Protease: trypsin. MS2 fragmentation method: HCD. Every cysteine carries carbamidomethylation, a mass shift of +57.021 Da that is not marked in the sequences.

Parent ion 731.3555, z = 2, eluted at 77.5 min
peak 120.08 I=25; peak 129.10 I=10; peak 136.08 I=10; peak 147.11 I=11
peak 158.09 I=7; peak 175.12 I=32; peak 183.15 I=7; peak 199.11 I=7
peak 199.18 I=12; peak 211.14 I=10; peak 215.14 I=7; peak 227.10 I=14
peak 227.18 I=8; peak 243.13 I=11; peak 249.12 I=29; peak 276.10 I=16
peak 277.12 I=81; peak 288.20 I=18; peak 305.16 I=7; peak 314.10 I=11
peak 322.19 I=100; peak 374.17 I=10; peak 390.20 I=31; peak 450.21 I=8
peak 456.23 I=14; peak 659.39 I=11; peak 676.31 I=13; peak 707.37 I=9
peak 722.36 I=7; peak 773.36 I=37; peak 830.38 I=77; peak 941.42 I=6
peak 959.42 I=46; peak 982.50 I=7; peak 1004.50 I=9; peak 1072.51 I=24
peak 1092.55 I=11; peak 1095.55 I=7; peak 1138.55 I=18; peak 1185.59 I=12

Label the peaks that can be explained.
mz,ion
175.12,y1
450.21,y4
676.31,y6
773.36,y7
830.38,y8
959.42,y9
1072.51,y10
1185.59,y11
277.12,b2
390.20,b3
158.09,y1-17
941.42,y9-18
249.12,a2
199.11,internal PE-28
199.18,internal LL-28
215.14,internal Q(deam)L-28
227.10,internal PE
227.18,internal LL
243.13,internal Q(deam)L
276.10,internal SMG
120.08,Imm-F

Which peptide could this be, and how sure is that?
1. FQ(deam)LLEGPPESMGR | 99%

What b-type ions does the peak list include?
b2 and b3.

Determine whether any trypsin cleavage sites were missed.
None present.

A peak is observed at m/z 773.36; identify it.
Assignment for m/z 773.36: y7, i.e. the last 7 residues (PPESMGR), charge 1+.